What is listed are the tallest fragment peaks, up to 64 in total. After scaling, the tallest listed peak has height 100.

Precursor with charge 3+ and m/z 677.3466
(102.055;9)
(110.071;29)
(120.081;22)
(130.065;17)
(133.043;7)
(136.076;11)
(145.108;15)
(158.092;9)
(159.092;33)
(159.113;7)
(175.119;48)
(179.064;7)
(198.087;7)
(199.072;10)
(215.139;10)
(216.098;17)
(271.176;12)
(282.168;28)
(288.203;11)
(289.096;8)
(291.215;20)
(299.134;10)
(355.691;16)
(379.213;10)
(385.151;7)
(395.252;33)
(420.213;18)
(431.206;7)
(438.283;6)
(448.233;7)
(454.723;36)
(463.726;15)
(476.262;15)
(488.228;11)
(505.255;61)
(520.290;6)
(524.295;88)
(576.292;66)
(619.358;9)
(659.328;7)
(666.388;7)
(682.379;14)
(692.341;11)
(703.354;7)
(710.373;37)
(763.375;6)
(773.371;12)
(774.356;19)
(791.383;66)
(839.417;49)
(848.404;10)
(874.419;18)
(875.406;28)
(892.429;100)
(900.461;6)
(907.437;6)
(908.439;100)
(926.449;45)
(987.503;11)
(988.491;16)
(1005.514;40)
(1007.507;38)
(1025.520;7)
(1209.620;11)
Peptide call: [iTRAQ4plex]-HIEWESVLTNTAGC[Carbamidomethyl]LR
How sure: 0.99
Monoisotopic mass: 2029.0173 Da; Mass error: +0.3 ppm; Intensity explained: 84%
Labelled peaks:
| m/z | ion |
|---|---|
| 102.06 | imm. E |
| 110.07 | imm. H |
| 133.04 | imm. C(cam) |
| 145.11 | cleaved tag |
| 158.09 | y1-NH3+ |
| 159.09 | imm. W |
| 175.12 | y1+ |
| 198.09 | int. TN-H2O |
| 215.14 | int. LT |
| 216.10 | int. TN |
| 271.18 | y2-NH3+ |
| 282.17 | b1+ |
| 288.20 | y2+ |
| 289.10 | int. AGC[Carbamidomethyl] |
| 355.69 | b4++ |
| 395.25 | b2+ |
| 420.21 | b5++ |
| 431.21 | y3-NH3+ |
| 448.23 | y3+ |
| 454.72 | b6-H2O++ |
| 463.73 | b6++ |
| 488.23 | y4-NH3+ |
| 505.26 | y4+ |
| 524.30 | b3+ |
| 576.29 | y5+ |
| 659.33 | y6-H2O+ |
| 682.38 | a4+ |
| 710.37 | b4+ |
| 773.37 | y7-H2O+ |
| 774.36 | y7-NH3+ |
| 791.38 | y7+ |
| 839.42 | b5+ |
| 874.42 | y8-H2O+ |
| 875.41 | y8-NH3+ |
| 892.43 | y8+ |
| 908.44 | b6-H2O+ |
| 926.45 | b6+ |
| 987.50 | y9-H2O+ |
| 988.49 | y9-NH3+ |
| 1005.51 | y9+ |
| 1007.51 | b7-H2O+ |
| 1025.52 | b7+ |

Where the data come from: The sample analysed here came from Mus musculus. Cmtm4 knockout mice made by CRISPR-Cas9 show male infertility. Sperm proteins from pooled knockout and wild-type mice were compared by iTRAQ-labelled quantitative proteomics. Experimental condition: material: sperm; itraq mix: Cmtm4 knockout and wild type. Proteins were subjected to digestion with trypsin. MS/MS acquired on Q Exactive.